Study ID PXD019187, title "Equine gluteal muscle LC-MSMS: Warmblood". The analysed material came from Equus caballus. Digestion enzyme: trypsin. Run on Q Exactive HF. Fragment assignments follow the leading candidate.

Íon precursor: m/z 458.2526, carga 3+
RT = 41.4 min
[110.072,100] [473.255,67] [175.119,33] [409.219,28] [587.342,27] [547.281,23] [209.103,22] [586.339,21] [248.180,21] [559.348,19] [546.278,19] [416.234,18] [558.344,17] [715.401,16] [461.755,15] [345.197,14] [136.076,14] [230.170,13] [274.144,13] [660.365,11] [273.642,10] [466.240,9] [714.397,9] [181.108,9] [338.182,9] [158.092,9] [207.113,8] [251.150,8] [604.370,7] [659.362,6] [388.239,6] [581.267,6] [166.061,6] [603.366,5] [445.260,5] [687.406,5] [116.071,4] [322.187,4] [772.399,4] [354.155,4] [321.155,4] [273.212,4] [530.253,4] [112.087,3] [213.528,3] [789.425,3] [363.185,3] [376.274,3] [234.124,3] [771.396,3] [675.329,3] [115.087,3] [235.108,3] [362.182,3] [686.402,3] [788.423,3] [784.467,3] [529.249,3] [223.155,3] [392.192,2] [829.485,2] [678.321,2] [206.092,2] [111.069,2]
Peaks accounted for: immonium H at 110.072; immonium R-NH3 at 112.087; immonium Y at 136.076; y1-NH3 at 158.092; y1 at 175.119; HA-CO internal at 181.108; AY-CO internal at 207.113; HA internal at 209.103; LH-CO internal at 223.155; intact tag at 230.170; AY internal at 235.108; LH internal at 251.150; y4^2 at 273.642; y2-NH3 at 321.155; LHA internal at 322.187; y2 at 338.182; b1 at 345.197; a2 at 388.239; y3-NH3 at 392.192; y3 at 409.219; b2 at 416.234; a3 at 445.260; b3 at 473.255; y4-NH3 at 529.249; y4 at 546.278; a4 at 558.344; b4 at 586.339; y5 at 659.362; a5 at 686.402; b5 at 714.397
Proposed sequence: (tmt)-DAGLQLHAYR - near certain, 99%
Modifications: a TMT 6/10/11-plex tag on the N-terminus
Molecular formula: C58[13C]4H98N17[15N]O17
Monoisotopic mass: 1371.7462 Da
Intensity explained: 66%
Cleavages seen: 9 of 9
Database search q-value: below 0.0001
Measured neutral mass: 1371.736 Da
Residues the ladder does not order: none